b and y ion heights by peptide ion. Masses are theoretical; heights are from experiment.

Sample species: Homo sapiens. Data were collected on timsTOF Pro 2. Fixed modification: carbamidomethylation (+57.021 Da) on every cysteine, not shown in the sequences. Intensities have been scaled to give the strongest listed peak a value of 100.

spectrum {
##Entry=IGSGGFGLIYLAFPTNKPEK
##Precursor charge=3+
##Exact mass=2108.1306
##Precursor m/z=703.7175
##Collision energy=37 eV
m/z	I %	ion
373.208	100	y3
572.822	76	y10++
576.278	23	b7
615.346	79	y5
813.446	70	y7
926.504	78	y17++
960.515	70	y8
998.531	79	y19++
}

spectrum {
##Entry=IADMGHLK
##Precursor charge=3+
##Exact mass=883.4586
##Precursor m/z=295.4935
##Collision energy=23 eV
m/z	I %	ion
260.197	41	y2
300.155	55	b3
397.256	76	y3
454.277	93	y4
585.318	100	y5
700.345	86	y6
}

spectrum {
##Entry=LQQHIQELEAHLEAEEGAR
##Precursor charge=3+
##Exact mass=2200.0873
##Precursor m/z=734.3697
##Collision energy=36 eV
m/z	I %	ion
242.150	68	b2
303.178	49	y3
374.709	58	b6++
432.220	47	y4
506.246	64	y9++
507.267	25	b4
541.765	56	y10++
560.293	17	b9++
561.263	88	y5
620.352	35	b5
632.300	35	y6
662.828	100	y12++
664.341	68	b11++
720.883	47	b12++
727.350	39	y13++
748.410	29	b6
761.342	63	y7
785.405	20	b13++
791.379	53	y14++
820.923	70	b14++
847.921	73	y15++
874.427	94	y8
877.453	34	b7
885.444	28	b15++
916.450	64	y16++
980.480	37	y17++
990.537	6	b8
1011.485	47	y9
1082.522	35	y10
1119.579	47	b9
1190.616	42	b10
1211.565	21	y11
1694.834	6	y15
}

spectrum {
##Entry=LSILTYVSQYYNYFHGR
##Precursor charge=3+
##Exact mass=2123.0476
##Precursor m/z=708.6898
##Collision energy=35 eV
m/z	I %	ion
232.140	19	y2
314.207	25	b3
369.199	14	y3
427.292	21	b4
516.268	41	y4
528.339	25	b5
624.283	5	y9++
667.799	24	y10++
679.331	30	y5
717.333	19	y11++
793.374	100	y6
798.865	14	y12++
849.389	56	y13++
905.931	37	y14++
956.437	24	y7
962.473	23	y15++
1005.989	20	y16++
1119.501	15	y8
1247.559	20	y9
1334.591	13	y10
1433.660	17	y11
}

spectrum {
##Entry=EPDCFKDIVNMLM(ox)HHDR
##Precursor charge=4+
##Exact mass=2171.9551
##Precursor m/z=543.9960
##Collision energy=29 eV
m/z	I %	ion
356.153	87	y5++
412.695	60	y6++
427.205	82	y3
478.215	79	y7++
503.221	15	b8++
535.237	29	y8++
552.755	64	b9++
564.264	56	y4
584.771	94	y9++
641.313	60	y10++
698.827	44	y11++
711.299	100	y5
762.874	69	y12++
824.383	26	y6
836.408	43	y13++
942.416	26	b15++
}

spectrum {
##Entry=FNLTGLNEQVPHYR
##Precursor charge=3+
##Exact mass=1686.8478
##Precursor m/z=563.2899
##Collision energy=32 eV
m/z	I %	ion
262.119	26	b2
286.651	12	y4++
338.182	14	y2
375.203	10	b3
464.735	16	y7++
475.241	7	y3
476.250	10	b4
521.757	14	y8++
533.272	6	b5
572.294	100	y4
578.299	15	y9++
606.810	6	y10++
646.356	6	b6
657.333	12	y11++
671.362	48	y5
713.875	13	y12++
757.375	5	b13++
760.399	2	b7
770.897	10	y13++
799.421	17	y6
889.441	2	b8
928.464	22	y7
1017.500	1	b9
1042.506	11	y8
1155.591	7	y9
1212.612	5	y10
1213.621	3	b11
1313.660	6	y11
}

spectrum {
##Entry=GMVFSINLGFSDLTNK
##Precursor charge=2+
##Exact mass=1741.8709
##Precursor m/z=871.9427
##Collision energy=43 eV
m/z	I %	ion
261.156	24	y2
288.138	64	b3
362.203	15	y3
435.206	23	b4
475.287	24	y4
522.238	28	b5
590.314	22	y5
635.322	10	b6
677.346	69	y6
749.365	17	b7
824.415	57	y7
862.449	29	b8
881.436	100	y8
919.471	13	b9
994.520	32	y9
1066.539	8	b10
1108.563	54	y10
1221.647	32	y11
1268.598	3	b12
1308.679	34	y12
1381.682	7	b13
1455.748	2	y13
1554.816	20	y14
}

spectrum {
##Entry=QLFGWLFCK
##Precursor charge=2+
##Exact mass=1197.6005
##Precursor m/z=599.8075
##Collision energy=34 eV
m/z	I %	ion
307.143	57	y2
389.218	5	b3
454.212	55	y3
567.296	46	y4
753.375	51	y5
810.397	30	y6
957.465	100	y7
1052.502	47	b8
1070.549	45	y8
}

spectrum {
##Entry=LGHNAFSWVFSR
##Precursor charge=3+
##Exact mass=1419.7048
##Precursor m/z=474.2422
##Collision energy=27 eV
m/z	I %	ion
308.172	30	b3
391.203	31	y6++
409.219	100	y3
493.252	35	b5
508.288	52	y4
580.288	33	b10++
640.320	21	b6
694.367	29	y5
727.352	20	b7
781.399	16	y6
913.432	25	b8
928.468	18	y7
}

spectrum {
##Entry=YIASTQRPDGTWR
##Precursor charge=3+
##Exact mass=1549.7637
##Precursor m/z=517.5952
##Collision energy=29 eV
m/z	I %	ion
277.155	22	b2
462.246	14	y3
519.267	42	y4
558.781	15	y9++
602.297	31	y10++
637.815	100	y11++
694.357	25	y12++
731.347	18	y6
}

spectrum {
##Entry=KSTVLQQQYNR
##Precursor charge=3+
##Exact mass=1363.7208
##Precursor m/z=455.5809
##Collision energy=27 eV
m/z	I %	ion
317.182	83	b3
416.250	78	b4
452.225	91	y3
529.334	85	b5
580.284	88	y4
657.393	78	b6
708.342	100	y5
785.452	88	b7
836.401	82	y6
913.510	73	b8
949.485	65	y7
}

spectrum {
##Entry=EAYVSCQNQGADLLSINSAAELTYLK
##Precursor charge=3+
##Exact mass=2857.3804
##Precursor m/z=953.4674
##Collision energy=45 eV
m/z	I %	ion
364.150	100	b3
423.260	39	y3
524.308	62	y4
710.281	43	b6
768.438	34	y14++
837.472	40	y7
908.509	36	y8
952.383	43	b8
954.010	20	y18++
1080.442	38	b9
1109.584	42	y10
1198.592	41	y22++
1208.500	47	b11
1222.668	7	y11
1309.700	59	y12
1422.784	23	y13
}

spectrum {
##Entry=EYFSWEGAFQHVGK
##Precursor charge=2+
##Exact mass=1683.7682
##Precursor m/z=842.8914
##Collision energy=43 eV
m/z	I %	ion
204.134	6	y2
293.113	36	b2
303.203	12	y3
440.182	21	b3
440.262	3	y4
527.214	1	b4
568.320	2	y5
713.293	2	b5
715.389	4	y6
786.426	10	y7
842.336	4	b6
843.447	100	y8
899.357	4	b7
970.394	2	b8
972.490	31	y9
1117.463	3	b9
1158.569	14	y10
1245.521	1	b10
1245.601	20	y11
1382.580	4	b11
1392.670	4	y12
1481.648	3	b12
1538.670	1	b13
}

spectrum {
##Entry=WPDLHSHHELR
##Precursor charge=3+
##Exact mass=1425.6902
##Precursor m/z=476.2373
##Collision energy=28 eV
m/z	I %	ion
284.139	27	b2
288.203	100	y2
389.701	23	y6++
417.246	50	y3
458.231	73	y7++
514.773	63	y8++
554.305	61	y4
572.286	83	y9++
620.813	81	y10++
691.363	48	y5
778.395	83	y6
}